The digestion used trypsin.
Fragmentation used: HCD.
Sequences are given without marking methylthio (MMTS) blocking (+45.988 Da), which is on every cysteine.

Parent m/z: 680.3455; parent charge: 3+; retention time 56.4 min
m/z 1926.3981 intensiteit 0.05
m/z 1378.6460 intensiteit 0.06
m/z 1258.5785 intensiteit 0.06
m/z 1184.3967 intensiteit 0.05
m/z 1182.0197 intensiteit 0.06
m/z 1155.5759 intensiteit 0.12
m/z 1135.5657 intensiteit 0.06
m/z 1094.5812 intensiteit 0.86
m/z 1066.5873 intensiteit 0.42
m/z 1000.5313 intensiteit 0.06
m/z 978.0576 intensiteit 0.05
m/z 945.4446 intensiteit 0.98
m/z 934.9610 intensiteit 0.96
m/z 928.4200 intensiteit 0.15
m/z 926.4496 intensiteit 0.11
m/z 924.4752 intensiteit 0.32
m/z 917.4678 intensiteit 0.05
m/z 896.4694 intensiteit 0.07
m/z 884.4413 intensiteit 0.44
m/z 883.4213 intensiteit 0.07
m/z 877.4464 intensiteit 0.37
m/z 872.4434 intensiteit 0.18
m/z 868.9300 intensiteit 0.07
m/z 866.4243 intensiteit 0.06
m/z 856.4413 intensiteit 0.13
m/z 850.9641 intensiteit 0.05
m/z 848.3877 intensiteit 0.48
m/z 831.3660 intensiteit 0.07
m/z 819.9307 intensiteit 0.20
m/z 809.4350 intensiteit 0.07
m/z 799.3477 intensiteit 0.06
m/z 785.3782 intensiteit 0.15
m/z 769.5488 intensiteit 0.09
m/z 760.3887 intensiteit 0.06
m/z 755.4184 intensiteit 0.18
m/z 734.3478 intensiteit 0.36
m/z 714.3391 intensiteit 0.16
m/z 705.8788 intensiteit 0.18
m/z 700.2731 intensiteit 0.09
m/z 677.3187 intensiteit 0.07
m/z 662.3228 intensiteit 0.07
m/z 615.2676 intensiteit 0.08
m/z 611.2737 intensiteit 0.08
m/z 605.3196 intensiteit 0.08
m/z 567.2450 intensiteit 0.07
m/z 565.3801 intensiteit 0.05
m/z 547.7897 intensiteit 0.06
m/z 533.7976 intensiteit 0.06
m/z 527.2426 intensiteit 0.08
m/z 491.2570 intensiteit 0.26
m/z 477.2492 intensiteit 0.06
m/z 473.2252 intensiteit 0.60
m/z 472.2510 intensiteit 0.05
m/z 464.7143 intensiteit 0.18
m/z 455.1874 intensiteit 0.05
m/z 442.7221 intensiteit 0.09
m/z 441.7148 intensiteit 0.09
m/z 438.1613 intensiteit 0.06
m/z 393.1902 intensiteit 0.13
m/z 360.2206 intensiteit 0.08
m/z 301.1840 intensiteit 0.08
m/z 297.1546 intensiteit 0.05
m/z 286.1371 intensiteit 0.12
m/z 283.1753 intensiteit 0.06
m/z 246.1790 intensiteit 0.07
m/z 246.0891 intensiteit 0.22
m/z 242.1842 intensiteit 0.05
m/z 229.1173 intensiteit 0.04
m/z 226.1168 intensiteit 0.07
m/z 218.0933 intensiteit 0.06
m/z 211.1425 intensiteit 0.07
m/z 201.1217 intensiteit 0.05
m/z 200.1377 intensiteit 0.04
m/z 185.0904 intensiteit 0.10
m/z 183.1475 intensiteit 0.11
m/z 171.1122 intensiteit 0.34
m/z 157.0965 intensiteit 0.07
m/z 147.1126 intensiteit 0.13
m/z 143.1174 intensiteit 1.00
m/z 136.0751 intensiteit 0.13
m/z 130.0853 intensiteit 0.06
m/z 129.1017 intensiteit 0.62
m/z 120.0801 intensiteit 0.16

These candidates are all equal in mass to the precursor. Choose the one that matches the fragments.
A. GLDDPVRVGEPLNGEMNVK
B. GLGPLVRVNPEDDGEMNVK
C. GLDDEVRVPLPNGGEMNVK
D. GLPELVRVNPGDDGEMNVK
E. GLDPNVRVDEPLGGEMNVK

The answer is C. The matched b and y ions number 11 for A, 8 for B, 23 for C, 7 for D and 10 for E.

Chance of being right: 0.99
Matched peaks:
y1-H2O+: 129.10
y1-NH3+: 130.09
a2+: 143.12
y1+: 147.11
b2+: 171.11
internal PL-CO: 183.15
internal LD-CO: 201.12
internal PL: 211.14
internal MN-CO: 218.09
internal LD: 229.12
internal MN: 246.09
y2+: 246.18
b3+: 286.14
y3+: 360.22
b7++: 393.19
b8++: 442.72
internal PNGGE: 455.19
y9-NH3++: 464.71
y9++: 473.23
y4+: 491.26
b10++: 547.79
b6-H2O+: 611.27
y6+: 677.32
y13++: 705.88
y7+: 734.35
y14++: 755.42
b7+: 785.38
y15++: 819.93
y8-NH3+: 831.37
y8+: 848.39
b8-H2O+: 866.42
y16-NH3++: 868.93
y16++: 877.45
b8+: 884.44
y17-NH3++: 926.45
y9-NH3+: 928.42
y17++: 934.96
y9+: 945.44
a10+: 1066.59
b10+: 1094.58
y11+: 1155.58